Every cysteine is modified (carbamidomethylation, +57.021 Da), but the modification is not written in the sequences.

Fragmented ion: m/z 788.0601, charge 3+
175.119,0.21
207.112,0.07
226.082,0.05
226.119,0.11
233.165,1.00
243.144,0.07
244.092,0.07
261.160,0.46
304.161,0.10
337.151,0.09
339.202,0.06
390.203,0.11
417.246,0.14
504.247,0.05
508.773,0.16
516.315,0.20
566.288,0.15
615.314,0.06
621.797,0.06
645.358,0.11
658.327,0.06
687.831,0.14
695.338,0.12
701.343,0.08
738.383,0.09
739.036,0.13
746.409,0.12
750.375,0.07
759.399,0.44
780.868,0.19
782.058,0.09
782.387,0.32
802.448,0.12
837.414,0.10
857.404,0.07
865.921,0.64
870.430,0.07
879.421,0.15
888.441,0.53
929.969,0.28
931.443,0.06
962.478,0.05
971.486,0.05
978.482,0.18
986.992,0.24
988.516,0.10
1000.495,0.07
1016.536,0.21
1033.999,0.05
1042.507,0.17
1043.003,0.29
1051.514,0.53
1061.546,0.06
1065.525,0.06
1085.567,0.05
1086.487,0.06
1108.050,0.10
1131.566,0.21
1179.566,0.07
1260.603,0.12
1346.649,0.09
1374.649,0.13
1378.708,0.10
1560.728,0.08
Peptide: FLENKGLWNEDKENEVIER
Certainty: 99%
Molecular formula: C104H160N28O35
Precursor mass error: -0.7 ppm
Intensity explained: 85%
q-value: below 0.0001
Source protein: Pyruvate dehydrogenase E1 component subunit alpha (pdhA, P60089)
Residues: 304-322
Protein's organism: Staphylococcus aureus
Neutral mass: 2361.158 Da
Labelled peaks: y1 175.12; EN-H2O internal 226.08; a2 233.17; NK internal 243.14; EN internal 244.09; b2 261.16; y2 304.16; b3 390.20; y3 417.25; b4 504.25; y8^2 508.77; y4 516.32; y9^2 566.29; b5-NH3 615.31; y10-H2O^2 621.80; y5 645.36; y16^3 658.33; y11^2 687.83; y17^3 701.34; y18^3 739.04; y6 759.40; y12^2 780.87; precursor-H2O^3 782.06; precursor-NH3^3 782.39; b7 802.45; y13^2 837.41; y14-NH3^2 857.40; y14^2 865.92; y7-H2O 870.43; y7 888.44; y15^2 929.97; y16-NH3^2 978.48; y16^2 986.99; b8 988.52; y8 1016.54; y17-H2O^2 1042.51; y17-NH3^2 1043.00; y17^2 1051.51; y18^2 1108.05; y9 1131.57; y10 1260.60; b11 1346.65; y11 1374.65; y12 1560.73

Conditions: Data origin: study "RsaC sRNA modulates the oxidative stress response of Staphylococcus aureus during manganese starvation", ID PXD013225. Biological source: Staphylococcus aureus. Experimental condition: material: cytoplasmic proteins; method: label-free nanoLC-MS/MS. Proteolysis was carried out with trypsin.